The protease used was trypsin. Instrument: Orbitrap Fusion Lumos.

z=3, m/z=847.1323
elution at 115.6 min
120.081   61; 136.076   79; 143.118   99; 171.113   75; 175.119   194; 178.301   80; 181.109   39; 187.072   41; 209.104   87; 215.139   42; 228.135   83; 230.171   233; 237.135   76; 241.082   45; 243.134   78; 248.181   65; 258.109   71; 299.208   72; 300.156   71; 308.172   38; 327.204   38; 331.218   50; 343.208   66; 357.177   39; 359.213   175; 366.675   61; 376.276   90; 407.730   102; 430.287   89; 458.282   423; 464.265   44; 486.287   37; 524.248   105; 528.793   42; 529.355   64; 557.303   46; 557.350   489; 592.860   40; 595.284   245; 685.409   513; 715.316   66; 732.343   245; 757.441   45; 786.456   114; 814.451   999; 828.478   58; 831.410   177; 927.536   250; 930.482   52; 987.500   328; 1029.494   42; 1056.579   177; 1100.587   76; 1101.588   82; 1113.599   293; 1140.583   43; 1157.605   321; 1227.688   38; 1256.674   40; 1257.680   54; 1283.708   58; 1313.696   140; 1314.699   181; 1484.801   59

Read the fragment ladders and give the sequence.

Precursor neutral mass is 2538.375 Da (m/z 847.1323, charge state 3+).

y series | from C-terminus | start H2O + H+ (19.018):
y1 175.119: +156.101 = R
y(n) 524.248: +349.129 = a gap (could be W + Y, in either order)
y(n) 595.284: +71.036 = A
y(n) 732.343: +137.059 = H
y(n) 831.410: +99.067 = V
y(n) 930.482: +99.072 = V
y(n) 987.500: +57.018 = G
y(n) 1100.587: +113.087 = L/I
y(n) 1157.605: +57.018 = G
y(n) 1256.674: +99.069 = V
y(n) 1313.696: +57.022 = G
Difference between MH+ and the last y ion: 1225.69 = an unresolved gap

The b ions, taken from the N-terminus, build up from a proton (1.007):
b1 359.213: +358.206 = E with the terminal +229.16
b2 458.282: +99.069 = V
b3 557.350: +99.068 = V
b4 685.409: +128.059 = Q
b5 814.451: +129.042 = E
b6 927.536: +113.085 = L/I
b7 1056.579: +129.043 = E
b8 1113.599: +57.020 = G
b10 1283.708: +170.109 = a gap (could be A + V, or G + L/I, in either order)

b 1113.599 plus y 1313.696 differs from the neutral mass plus two protons by 113.09 = L/I

Putting the steps together: (tmt)-EVVQELEGLGVGLGVVHA[gap 349.129]R. This is not a full sequence. L = Leu or Ile.

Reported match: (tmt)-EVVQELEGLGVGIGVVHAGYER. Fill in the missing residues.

GYE accounts for the 349.129 gap (calc. 349.127).
Its calculated mass is 2538.364 Da, and the precursor gives 2538.375.

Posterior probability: 99%
Fragment matches: Imm-Y = 136.076, GL-CO internal = 143.118, GL internal = 171.113, y1 = 175.119, HA-CO internal = 181.109, EG internal = 187.072, HA internal = 209.104, EL-CO internal = 215.139, VQ internal = 228.135, intact tag = 230.171, VH internal = 237.135, EL internal = 243.134, QE internal = 258.109, LEG internal = 300.156, VHA internal = 308.172, VVQ internal = 327.204, a1 = 331.218, VQE internal = 357.177, b1 = 359.213, y6 2+ = 366.675, a2 = 430.287, b2 = 458.282, y4 = 524.248, a3 = 529.355, b3 = 557.350, y5 = 595.284, b4 = 685.409, y6-NH3 = 715.316, y6 = 732.343, a5 = 786.456, b5 = 814.451, y7 = 831.410, b6 = 927.536, y8 = 930.482, y9 = 987.500, b7 = 1056.579, y10 = 1100.587, y10 13C = 1101.588, b8 = 1113.599, y11-NH3 = 1140.583, y11 = 1157.605, y12 = 1256.674, y12 13C = 1257.680, b10 = 1283.708, y13 = 1313.696, y13 13C = 1314.699